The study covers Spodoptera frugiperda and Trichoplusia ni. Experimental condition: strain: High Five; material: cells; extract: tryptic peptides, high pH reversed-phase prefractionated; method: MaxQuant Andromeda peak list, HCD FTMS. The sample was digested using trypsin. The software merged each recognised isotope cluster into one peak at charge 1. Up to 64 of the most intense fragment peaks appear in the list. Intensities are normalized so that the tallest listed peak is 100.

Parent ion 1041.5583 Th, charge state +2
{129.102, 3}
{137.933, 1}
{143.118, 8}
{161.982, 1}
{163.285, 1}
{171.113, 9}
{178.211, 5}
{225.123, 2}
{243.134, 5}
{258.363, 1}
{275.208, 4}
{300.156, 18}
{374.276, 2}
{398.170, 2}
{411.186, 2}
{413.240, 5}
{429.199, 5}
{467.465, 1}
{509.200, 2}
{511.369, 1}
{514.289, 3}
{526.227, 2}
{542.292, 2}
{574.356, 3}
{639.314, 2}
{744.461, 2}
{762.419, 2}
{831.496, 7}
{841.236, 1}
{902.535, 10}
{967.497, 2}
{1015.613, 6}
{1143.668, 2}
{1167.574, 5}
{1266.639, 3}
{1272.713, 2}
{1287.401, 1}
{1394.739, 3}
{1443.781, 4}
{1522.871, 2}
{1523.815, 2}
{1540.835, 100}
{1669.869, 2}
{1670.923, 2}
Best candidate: GLELEPGNEQLASGLAEVKK
Est. probability: 99%
Mass error: +0.8 ppm | Backbone bonds with an ion: 14 of 19 | From protein: Stress-induced-phosphoprotein 1 (LOC113497453, A0A7E5VWU5) | Location: 98-117
Annotation:
275.208  y2
374.276  y3
574.356  y5
744.461  y7
831.496  y8
902.535  y9
1015.613  y10
1143.668  y11
1272.713  y12
1443.781  y14
1540.835  y15
1669.869  y16
171.113  b2
300.156  b3
413.240  b4
129.102  y1-H2O
1523.815  y15-NH3
143.118  a2
225.123  internal-LE-H2O
243.134  internal-LE
398.170  internal-EPGN
526.227  internal-PGNEQ
639.314  internal-PGNEQL